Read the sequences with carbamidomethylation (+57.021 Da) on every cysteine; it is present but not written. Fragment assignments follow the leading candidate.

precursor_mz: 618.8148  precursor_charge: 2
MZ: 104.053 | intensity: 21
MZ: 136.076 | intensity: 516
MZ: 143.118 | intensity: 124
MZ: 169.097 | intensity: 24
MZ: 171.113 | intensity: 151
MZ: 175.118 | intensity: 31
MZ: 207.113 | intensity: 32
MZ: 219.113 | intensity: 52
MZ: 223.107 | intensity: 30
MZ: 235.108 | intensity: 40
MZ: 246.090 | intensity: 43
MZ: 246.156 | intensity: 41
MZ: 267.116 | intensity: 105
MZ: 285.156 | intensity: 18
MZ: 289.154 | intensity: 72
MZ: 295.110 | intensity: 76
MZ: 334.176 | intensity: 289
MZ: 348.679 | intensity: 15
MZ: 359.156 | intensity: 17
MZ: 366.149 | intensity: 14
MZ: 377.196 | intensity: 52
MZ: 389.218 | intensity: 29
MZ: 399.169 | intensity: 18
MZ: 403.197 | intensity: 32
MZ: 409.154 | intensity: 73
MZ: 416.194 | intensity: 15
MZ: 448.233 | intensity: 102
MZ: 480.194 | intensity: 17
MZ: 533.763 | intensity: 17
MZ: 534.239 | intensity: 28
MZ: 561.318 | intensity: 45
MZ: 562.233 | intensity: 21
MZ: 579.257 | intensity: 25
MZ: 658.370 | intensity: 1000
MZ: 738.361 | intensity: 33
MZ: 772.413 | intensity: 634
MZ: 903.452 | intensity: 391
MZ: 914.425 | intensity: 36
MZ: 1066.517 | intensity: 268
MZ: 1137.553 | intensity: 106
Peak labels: 104.053 (immonium M); 136.076 (immonium Y); 143.118 (a2); 171.113 (b2); 175.118 (y1); 207.113 (int AY-CO); 235.108 (int AY); 246.090 (int MN); 246.156 (y2); 267.116 (int YM-CO); 295.110 (int YM); 334.176 (b3); 366.149 (int AYM); 377.196 (y3); 409.154 (int YMN); 448.233 (y4); 480.194 (int AYMN); 533.763 (y9 2+); 561.318 (y5); 562.233 (b5-NH3); 579.257 (b5); 658.370 (y6); 772.413 (y7); 903.452 (y8); 1066.517 (y9); 1137.553 (y10)
Rank 1: VAYMNPIAMAR
Confidence in the match: 99%
Modifications: none
Molecular formula: C54H89N15O14S2
Calculated monoisotopic mass: 1235.6155 Da
Precursor mass error: -0.4 ppm
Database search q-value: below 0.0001
Residues the ladder does not order: none

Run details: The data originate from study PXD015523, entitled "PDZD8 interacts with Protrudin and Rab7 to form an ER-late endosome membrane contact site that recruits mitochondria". Origin (species): Homo sapiens. Conditions of this sample: strain: HCT116; material: cells; treatment: DSP crosslinking; extract: immunoprecipitation, on-bead tryptic digest. The protein sample was treated with trypsin for digestion. Run on Q Exactive Plus. Peaks come from MaxQuant's processed lists, in which most multiply charged fragments are given as 1+.